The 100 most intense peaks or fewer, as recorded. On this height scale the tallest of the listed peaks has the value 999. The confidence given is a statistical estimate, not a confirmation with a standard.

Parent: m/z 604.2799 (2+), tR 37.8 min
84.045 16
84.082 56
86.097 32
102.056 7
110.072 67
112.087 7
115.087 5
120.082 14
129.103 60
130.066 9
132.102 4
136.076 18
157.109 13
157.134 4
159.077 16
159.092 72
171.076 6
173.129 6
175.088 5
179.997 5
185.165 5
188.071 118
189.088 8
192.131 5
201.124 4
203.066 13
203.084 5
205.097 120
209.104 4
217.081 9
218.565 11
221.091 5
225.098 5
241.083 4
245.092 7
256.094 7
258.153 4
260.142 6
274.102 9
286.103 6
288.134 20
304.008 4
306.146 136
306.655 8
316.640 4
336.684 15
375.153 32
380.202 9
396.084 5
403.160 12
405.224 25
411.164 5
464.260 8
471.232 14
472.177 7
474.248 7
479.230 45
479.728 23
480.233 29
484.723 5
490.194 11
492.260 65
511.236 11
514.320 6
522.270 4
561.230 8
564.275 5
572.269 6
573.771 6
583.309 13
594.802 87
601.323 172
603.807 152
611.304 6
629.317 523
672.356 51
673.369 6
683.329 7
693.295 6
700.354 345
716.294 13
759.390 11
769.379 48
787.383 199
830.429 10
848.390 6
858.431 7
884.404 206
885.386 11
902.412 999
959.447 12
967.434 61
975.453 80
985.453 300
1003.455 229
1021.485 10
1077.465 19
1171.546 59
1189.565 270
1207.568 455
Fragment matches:
902.412	b8
629.317	b5
700.354	b6
985.453	b9-H2O
1003.455	b9
884.404	b8-H2O
787.383	b7
601.323	a5
306.146	y2
205.097	y1
159.092	imm. W
110.072	imm. H
492.260	b4
672.356	a6
769.379	b7-H2O
375.153	internal ASDT
405.224	b3
288.134	y2-H2O
159.077	internal AS
120.082	imm. F
203.066	internal SD
716.294	y6
403.160	y3-H2O
490.194	y4-H2O
759.390	a7
885.386	b8-NH3
217.081	internal DT
274.102	internal ASD
561.230	y5-H2O
189.088	internal DT-CO
464.260	a4
112.087	imm. R-NH3
256.094	internal ASD-H2O
683.329	b6-NH3
474.248	b4-H2O
611.304	b5-H2O
225.098	internal SH
411.164	internal HASD
209.104	internal HA
258.153	b2
Shortlist:
1. RTFSHASDTW: confident
Chemical formula: C53H74N16O17
Share of listed intensity explained: 67%
Bond coverage: 8 of 9
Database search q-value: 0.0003
Protein: Activated CDC42 kinase 1 (TNK2, Q07912)
Protein positions: 305-314
Organism: Homo sapiens
Stretches of unproven order: R1-T2

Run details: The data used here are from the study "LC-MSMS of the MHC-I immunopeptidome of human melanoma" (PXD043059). Biological source: Homo sapiens. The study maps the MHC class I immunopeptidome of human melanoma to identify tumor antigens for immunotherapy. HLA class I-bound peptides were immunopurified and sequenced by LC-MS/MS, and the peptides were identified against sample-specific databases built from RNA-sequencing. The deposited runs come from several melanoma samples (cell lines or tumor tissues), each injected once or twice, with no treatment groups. Sample details: extract: MHC class I immunoprecipitated peptides. Data were acquired on peptides that had not been treated with a protease. The data come from orbitrap.